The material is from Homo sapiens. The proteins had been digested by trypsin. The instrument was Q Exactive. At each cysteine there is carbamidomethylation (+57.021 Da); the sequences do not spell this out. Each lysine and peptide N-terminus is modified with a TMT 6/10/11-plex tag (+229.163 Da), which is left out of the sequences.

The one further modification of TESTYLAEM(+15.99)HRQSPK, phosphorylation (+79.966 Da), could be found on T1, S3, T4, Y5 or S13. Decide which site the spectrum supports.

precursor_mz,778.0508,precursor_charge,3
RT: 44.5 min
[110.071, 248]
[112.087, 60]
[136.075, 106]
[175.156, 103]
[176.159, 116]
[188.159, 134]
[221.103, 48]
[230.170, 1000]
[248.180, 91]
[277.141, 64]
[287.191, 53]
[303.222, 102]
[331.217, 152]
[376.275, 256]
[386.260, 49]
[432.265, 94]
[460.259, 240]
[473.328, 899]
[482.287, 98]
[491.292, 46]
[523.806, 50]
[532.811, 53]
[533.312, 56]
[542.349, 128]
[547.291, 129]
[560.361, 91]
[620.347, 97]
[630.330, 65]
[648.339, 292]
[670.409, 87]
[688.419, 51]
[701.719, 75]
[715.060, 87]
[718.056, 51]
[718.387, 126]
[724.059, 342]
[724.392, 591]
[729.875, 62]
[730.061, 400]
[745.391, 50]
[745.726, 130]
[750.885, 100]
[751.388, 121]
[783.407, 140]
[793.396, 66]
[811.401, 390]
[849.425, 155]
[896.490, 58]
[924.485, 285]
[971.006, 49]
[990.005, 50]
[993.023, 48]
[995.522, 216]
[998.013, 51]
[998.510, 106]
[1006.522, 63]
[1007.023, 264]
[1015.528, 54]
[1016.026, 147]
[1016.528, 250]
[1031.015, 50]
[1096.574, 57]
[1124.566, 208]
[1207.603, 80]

The modification resides on S13; written in full, TESTYLAEM(+15.99)HRQS(+79.97)PK. With the modification on S13 there is a fit to b5+ at 811.401, b6+ at 924.485 and b7+ at 995.522; with it on Y5 there is not. Agreement with b4+ at 648.339, b5+ at 811.401 and b6+ at 924.485 is found for S13 but not for T4. The fragment evidence, b4+ at 648.339, b5+ at 811.401 and b6+ at 924.485, agrees with S13 but not with S3.

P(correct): 0.99
Annotated peaks: imm. H at 110.071 | imm. R-NH3 at 112.087 | imm. Y at 136.075 | cleaved tag at 230.170 | a1+ at 303.222 | b1+ at 331.217 | y1+ at 376.275 | a2+ at 432.265 | b2+ at 460.259 | y2+ at 473.328 | y6-H3PO4++ at 482.287 | y3-H3PO4+ at 542.349 | b3+ at 547.291 | a4+ at 620.347 | b4-H2O+ at 630.330 | b4+ at 648.339 | y4-H3PO4+ at 670.409 | parent-H3PO4+++ at 745.391 | parent-H3PO4+++ isotope at 745.726 | a5+ at 783.407 | b5-H2O+ at 793.396 | b5+ at 811.401 | a6+ at 896.490 | b6+ at 924.485 | b7+ at 995.522 | a8+ at 1096.574 | b8+ at 1124.566 | b9-CH4SO+ at 1207.603